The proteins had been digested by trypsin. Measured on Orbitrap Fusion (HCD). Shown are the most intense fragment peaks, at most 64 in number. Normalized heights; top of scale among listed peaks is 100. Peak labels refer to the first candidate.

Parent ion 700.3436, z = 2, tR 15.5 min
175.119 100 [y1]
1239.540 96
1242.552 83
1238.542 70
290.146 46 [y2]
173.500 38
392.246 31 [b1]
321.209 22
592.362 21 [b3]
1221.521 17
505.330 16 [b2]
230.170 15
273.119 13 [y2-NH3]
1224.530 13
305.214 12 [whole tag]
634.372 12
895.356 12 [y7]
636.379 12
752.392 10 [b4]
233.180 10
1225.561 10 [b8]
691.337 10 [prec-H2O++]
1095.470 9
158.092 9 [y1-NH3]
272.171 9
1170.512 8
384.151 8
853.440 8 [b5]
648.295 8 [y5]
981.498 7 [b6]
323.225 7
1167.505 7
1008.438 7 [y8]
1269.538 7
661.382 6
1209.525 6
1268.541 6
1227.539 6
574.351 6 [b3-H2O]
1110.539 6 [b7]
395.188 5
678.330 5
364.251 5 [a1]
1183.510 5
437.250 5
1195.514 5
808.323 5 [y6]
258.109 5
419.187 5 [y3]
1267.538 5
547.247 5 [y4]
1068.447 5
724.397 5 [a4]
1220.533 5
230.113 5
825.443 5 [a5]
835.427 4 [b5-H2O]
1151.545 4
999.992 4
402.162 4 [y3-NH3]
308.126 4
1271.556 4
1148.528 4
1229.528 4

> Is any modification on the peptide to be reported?
Yes, a TMTpro tag on the N-terminus and carbamidomethylation on C4.

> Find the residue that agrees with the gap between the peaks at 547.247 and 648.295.
Difference 101.048, in line with threonine (T) (residue mass 101.048).

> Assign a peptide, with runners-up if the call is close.
(tmtpro)-SLSC(cam)TQEDR
Reliability: 99%